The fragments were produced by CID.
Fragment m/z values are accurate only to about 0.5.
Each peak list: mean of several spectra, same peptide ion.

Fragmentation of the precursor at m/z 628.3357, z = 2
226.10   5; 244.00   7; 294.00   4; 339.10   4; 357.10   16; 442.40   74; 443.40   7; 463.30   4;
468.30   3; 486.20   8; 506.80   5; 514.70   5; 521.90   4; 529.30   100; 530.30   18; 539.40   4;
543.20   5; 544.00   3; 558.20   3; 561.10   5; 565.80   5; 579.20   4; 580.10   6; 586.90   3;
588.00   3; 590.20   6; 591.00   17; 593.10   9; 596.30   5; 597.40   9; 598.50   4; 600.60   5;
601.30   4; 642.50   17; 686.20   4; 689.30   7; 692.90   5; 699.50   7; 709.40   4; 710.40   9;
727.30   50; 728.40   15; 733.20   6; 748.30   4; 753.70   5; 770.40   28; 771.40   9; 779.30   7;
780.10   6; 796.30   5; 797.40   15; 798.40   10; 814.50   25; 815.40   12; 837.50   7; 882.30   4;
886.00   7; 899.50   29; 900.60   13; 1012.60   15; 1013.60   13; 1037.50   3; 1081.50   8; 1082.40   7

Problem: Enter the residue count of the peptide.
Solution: 11 residues long.

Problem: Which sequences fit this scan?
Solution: NELEQISPGIR
Confidence: confident, 99%

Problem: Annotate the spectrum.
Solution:
y5	529.30
y4	442.40
b6	727.30
y8	899.50
y7	770.40
b7	814.50
y5 13C	530.30
y6	642.50
b3	357.10
y9	1012.60
b7-NH3	797.40
b6 13C	728.40
y8 13C	900.60
b7 13C	815.40
b7-NH3 13C	798.40
b6-NH3	710.40
y7 13C	771.40
b10	1081.50
b4	486.20
b10 13C	1082.40
y4 13C	443.40
b2	244.00
b2-H2O	226.10
b7-H2O	796.30
b5-H2O	596.30
y9++	506.80
b6-H2O	709.40
b3-H2O	339.10
b4-H2O	468.30